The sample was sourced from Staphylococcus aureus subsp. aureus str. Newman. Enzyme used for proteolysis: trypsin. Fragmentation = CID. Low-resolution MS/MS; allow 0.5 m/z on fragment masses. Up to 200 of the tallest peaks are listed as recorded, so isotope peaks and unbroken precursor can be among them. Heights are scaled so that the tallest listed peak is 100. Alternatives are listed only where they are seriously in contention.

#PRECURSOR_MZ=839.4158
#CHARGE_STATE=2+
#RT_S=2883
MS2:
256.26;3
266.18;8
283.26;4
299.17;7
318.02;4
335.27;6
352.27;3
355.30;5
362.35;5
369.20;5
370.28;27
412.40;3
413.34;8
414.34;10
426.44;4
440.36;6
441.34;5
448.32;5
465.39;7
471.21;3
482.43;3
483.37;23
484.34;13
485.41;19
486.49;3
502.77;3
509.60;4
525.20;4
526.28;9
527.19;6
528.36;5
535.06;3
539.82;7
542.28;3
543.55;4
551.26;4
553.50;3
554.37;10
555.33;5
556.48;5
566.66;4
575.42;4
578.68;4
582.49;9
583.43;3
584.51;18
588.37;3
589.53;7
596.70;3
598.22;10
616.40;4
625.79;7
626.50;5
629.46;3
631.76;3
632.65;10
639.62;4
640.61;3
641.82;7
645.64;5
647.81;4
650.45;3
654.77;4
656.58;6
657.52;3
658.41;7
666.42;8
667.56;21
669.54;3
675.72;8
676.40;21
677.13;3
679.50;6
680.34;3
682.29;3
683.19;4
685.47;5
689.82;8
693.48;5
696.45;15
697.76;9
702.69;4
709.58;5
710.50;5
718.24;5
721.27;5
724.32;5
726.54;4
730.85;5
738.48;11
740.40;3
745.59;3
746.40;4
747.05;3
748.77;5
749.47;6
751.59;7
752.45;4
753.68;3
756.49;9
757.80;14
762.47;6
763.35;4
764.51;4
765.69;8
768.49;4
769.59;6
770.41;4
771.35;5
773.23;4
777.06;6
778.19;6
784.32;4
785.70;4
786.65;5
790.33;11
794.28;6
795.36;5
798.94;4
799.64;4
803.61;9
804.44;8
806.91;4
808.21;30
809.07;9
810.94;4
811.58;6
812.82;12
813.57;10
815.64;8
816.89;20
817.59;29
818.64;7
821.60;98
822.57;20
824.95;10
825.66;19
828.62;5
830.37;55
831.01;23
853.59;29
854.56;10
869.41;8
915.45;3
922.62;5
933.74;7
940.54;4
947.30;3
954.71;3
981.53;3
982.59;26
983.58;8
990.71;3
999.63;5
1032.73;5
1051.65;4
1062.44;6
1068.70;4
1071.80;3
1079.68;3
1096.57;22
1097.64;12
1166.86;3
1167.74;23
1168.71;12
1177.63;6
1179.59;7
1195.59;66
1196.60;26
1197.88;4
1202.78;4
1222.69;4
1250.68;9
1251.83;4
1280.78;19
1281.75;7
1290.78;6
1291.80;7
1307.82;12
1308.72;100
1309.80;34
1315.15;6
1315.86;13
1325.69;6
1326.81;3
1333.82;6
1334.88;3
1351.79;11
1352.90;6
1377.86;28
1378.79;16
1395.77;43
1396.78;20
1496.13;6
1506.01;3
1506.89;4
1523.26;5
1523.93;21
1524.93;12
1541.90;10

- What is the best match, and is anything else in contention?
  YYTGSR[Label:13C(6)15N(4)]DENVLSQK[Label:13C(6)15N(2)]
Probability correct: 99%

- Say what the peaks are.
  y(2) = 283.26, y(3) = 370.28, y(7)^2 = 413.34, y(4)-H2O = 465.39, y(4) = 483.37, b(4) = 485.41, b(4) M+1 = 486.49, b(5)-H2O = 554.37, b(5)-H2O M+1 = 555.33, y(5) = 582.49, y(5) M+1 = 583.43, y(12)^2 = 676.40, y(6)-NH3 = 679.50, y(6)-NH3 M+1 = 680.34, y(6) = 696.45, b(6) = 738.48, y(7) = 825.66, prec-H2O^2 = 830.37, b(7) = 853.59, b(7) M+1 = 854.56, y(8)-H2O = 922.62, y(8) = 940.54, b(8) = 982.59, b(8) M+1 = 983.58, b(9) = 1096.57, b(9) M+1 = 1097.64, b(10)-H2O = 1177.63, b(10) = 1195.59, b(10) M+1 = 1196.60, y(11) = 1250.68, y(11) M+1 = 1251.83, b(11)-H2O = 1290.78, b(11) = 1308.72, b(11) M+1 = 1309.80, y(12)-H2O = 1333.82, y(12)-H2O M+1 = 1334.88, y(12) = 1351.79, y(12) M+1 = 1352.90, b(12) = 1395.77, b(12) M+1 = 1396.78, b(13) = 1523.93, b(13) M+1 = 1524.93

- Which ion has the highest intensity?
  The peak at m/z 1308.72 is the ion b(11), which here means the first 11 residues (YYTGSRDENVL), charge 1+.

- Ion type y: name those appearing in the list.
  y2, y3, y4, y5, y6, y7, y8, y11 and y12.

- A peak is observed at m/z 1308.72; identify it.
  It is b(11) at m/z 1308.72: the first 11 residues (YYTGSRDENVL), charge 1+.

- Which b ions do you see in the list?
  b4, b6, b7, b8, b9, b10, b11, b12 and b13.